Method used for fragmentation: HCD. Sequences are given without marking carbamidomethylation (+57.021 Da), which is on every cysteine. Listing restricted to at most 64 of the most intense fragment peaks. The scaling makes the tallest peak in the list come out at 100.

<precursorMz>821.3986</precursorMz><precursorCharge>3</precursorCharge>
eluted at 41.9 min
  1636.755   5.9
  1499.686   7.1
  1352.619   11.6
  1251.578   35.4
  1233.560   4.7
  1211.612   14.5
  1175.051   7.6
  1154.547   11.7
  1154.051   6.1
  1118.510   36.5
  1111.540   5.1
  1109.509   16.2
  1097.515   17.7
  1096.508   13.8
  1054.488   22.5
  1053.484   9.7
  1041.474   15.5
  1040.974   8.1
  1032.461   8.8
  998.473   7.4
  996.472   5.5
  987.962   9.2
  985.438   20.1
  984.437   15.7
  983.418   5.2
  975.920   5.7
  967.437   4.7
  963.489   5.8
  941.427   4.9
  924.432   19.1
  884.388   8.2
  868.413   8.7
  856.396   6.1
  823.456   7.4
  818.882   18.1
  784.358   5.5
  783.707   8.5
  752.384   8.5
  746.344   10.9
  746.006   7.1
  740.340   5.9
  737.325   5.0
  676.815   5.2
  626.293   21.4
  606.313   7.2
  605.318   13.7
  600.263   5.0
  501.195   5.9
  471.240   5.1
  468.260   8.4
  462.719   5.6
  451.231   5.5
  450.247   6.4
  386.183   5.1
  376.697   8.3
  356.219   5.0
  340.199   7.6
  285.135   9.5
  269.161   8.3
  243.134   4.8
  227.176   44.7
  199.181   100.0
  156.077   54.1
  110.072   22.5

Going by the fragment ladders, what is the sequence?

At charge 3+, a precursor m/z of 821.3986 gives a neutral mass of 2461.174 Da.

Stepping through the y ions from the C-terminus, beginning from water plus a proton (19.018):
y1 156.077: +137.059 = H
y2 269.161: +113.084 = L/I
y3 340.199: +71.038 = A
y4 468.260: +128.061 = Q
y5 605.318: +137.058 = H
y6 752.384: +147.066 = F
y8 924.432: +172.048 = a gap that fits D + G (order open)
y9 1053.484: +129.052 = E
y11 1251.578: +198.094 = a gap that fits P + T (order open)
y12 1352.619: +101.041 = T
y13 1499.686: +147.067 = F
y14 1636.755: +137.069 = H
Going from the last y ion to the whole peptide (MH+): 825.43 = an unresolved gap

b series read N-terminus first; origin at a proton (1.007):
b2 227.176: +226.169 = possibly L/I + L/I
b3 356.219: +129.043 = E
b4 471.240: +115.021 = D
b ion 963.489: +492.249 = an unresolved gap
b ion 1211.612: +248.123 = a gap that fits F + T (order open)

Across the two ladders, b 471.240 to the complement of y 1636.755: 355.19 = an unresolved gap

Sequence with mass gaps: [226.169]ED[355.19]HFT[198.094]E[172.048]FHQALH. Leu and Ile weigh the same, so both are written L.

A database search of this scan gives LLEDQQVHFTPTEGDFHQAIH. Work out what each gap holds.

226.169 Da is LL, whose residues add up to 226.168.
355.19 Da is QQV, whose residues add up to 355.186.
198.094 Da is PT, whose residues add up to 198.100.
172.048 Da is GD, whose residues add up to 172.048.
Peptide mass: 2461.166 Da (calculated).

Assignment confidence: 0.99
Marked peaks:
m/z 110.072: immonium H
m/z 156.077: y1
m/z 199.181: a2
m/z 227.176: b2
m/z 243.134: int. LE
m/z 269.161: y2
m/z 285.135: int. HF
m/z 340.199: y3
m/z 356.219: b3
m/z 376.697: y6 2+
m/z 386.183: int. HFT
m/z 450.247: y4-H2O
m/z 451.231: y4-NH3
m/z 462.719: y8 2+
m/z 468.260: y4
m/z 471.240: b4
m/z 501.195: int. EDQQ
m/z 605.318: y5
m/z 606.313: b10 2+
m/z 626.293: y11 2+
m/z 676.815: y12 2+
m/z 746.006: y19 3+
m/z 746.344: y19 3+ isotope
m/z 752.384: y6
m/z 783.707: y20 3+
m/z 818.882: y14 2+
m/z 868.413: y15 2+
m/z 924.432: y8
m/z 963.489: b8
m/z 987.962: y17-NH3 2+
m/z 996.472: y17 2+
m/z 1053.484: y9
m/z 1097.515: b19 2+
m/z 1109.509: y19-H2O 2+
m/z 1118.510: y19 2+
m/z 1154.051: b20 2+
m/z 1154.547: b20 2+ isotope
m/z 1175.051: y20 2+
m/z 1211.612: b10
m/z 1233.560: y11-H2O
m/z 1251.578: y11
m/z 1352.619: y12
m/z 1499.686: y13
m/z 1636.755: y14